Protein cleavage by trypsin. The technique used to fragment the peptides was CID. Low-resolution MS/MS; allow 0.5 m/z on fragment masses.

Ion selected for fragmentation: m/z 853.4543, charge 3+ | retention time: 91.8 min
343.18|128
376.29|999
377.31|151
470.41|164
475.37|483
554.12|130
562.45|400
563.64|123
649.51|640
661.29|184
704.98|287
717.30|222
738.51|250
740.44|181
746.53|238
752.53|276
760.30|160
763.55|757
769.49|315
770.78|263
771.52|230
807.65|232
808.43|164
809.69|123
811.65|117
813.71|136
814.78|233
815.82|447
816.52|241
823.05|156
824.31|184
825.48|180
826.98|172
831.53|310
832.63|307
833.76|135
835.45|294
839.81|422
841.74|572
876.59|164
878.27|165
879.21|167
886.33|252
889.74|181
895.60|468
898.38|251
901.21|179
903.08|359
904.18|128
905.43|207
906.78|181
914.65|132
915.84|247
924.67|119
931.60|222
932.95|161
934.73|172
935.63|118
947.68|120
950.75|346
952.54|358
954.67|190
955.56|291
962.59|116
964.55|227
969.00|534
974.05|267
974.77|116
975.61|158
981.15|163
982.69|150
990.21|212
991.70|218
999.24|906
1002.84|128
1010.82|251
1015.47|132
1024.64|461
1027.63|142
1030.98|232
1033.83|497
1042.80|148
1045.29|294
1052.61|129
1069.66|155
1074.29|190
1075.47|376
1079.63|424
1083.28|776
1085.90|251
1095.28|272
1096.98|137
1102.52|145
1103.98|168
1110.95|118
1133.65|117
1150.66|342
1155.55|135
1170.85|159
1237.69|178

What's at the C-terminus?
K = lysine.

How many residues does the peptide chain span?
The peptide is 23 residues long.

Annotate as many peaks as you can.
376.29 = y1; 999.24 = b20 2+; 1083.28 = b22-H2O 2+; 763.55 = y5; 649.51 = y4; 475.37 = y2; 895.60 = y15 2+; 1079.63 = b11; 562.45 = y3; 1150.66 = b12; 769.49 = b8; 1045.29 = y18 2+; 955.56 = b19 2+; 704.98 = y11 2+; 991.70 = y7; 740.44 = y12 2+; 1237.69 = b13; 470.41 = b5; 876.59 = y6; 377.31 = y1 iso1; 1042.80 = b21 2+; 563.64 = y3 iso1; 962.59 = b10-H2O

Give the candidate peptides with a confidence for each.
* TVGIVGNQPNVASGC[Carbamidomethyl]LDINSSVK[TMT6plex] (0.99)

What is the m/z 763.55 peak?
What appears at m/z 763.55 is y5, namely the last 5 residues (NSSVK), charge 1+.